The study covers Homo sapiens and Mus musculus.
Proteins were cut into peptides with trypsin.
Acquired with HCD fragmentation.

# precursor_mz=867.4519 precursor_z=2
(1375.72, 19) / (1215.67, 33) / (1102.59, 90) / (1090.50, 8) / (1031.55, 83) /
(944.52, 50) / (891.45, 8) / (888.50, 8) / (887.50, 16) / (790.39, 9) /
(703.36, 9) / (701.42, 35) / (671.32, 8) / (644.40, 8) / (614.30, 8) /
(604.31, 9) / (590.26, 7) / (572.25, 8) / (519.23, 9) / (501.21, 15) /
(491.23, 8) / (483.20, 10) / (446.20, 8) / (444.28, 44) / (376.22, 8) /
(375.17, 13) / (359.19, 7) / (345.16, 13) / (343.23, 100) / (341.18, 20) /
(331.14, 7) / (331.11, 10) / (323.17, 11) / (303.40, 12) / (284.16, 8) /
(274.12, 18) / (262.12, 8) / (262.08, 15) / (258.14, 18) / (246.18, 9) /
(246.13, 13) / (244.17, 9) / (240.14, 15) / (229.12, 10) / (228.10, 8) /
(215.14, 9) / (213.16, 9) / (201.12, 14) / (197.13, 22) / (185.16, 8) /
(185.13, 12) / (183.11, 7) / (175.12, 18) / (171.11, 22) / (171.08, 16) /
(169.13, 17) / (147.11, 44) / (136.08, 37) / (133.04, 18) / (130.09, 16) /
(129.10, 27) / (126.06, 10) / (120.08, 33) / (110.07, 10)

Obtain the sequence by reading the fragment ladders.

The precursor, m/z 867.4519 with charge state 2+, has neutral mass 1732.889 Da.

The y ions, taken from the C-terminus, build up from water plus a proton (19.018):
y1 147.11: +128.09 = K
y2 246.18: +99.07 = V
y3 343.23: +97.05 = P
y4 444.28: +101.05 = T
y6 644.40: +200.12 = possibly L/I + S, or T + V (order not shown)
y7 701.42: +57.02 = G
y8 887.50: +186.08 = W
y9 944.52: +57.02 = G
y10 1031.55: +87.03 = S
y11 1102.59: +71.04 = A
y12 1215.67: +113.08 = L/I
y13 1375.72: +160.05 = C(+57.02)
The last y ion falls 358.18 short of MH+, which corresponds to an unassigned stretch

b series from the N-terminal end, starting value H+ (1.007):
b2 171.11: +170.10 = possibly A + V, or G + L/I (order not shown)
b3 258.14: +87.03 = S
b4 359.19: +101.05 = T
b5 519.23: +160.04 = C(+57.02)
b7 703.36: +184.13 = possibly A + L/I (order not shown)
b(n) 1090.50: +387.14 = an unassigned stretch

Reading, N- to C-terminus: [170.10]STC[+57.0215]LASGWG[200.12]TPVK (unresolved stretches are given as masses). L stands for leucine or isoleucine, which have the same mass.

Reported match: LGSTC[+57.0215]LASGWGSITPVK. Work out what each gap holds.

- LG: calculated 170.106, observed 170.10
- SI: calculated 200.116, observed 200.12
The whole peptide comes to 1732.882 Da, against 1732.889 measured.

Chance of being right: 99%
Matched peaks: 147.11 y1, 246.18 y2, 343.23 y3, 444.28 y4, 644.40 y6, 701.42 y7, 887.50 y8, 944.52 y9, 1031.55 y10, 1102.59 y11, 1215.67 y12, 1375.72 y13, 171.11 b2, 258.14 b3, 359.19 b4, 519.23 b5, 703.36 b7, 1090.50 b11, 129.10 y1-H2O, 130.09 y1-NH3, 240.14 b3-H2O, 341.18 b4-H2O, 501.21 b5-H2O, 614.30 b6-H2O, 491.23 a5, 169.13 internal-PV-CO, 183.11 internal-SI-H2O, 185.13 internal-LA, 197.13 internal-PV, 201.12 internal-SI, 215.14 internal-IT, 246.13 internal-C[+57.0215]L-CO, 262.08 internal-TC[+57.0215], 274.12 internal-C[+57.0215]L, 331.14 internal-SGW, 345.16 internal-C[+57.0215]LA, 375.17 internal-TC[+57.0215]L, 133.04 immonium C(cam)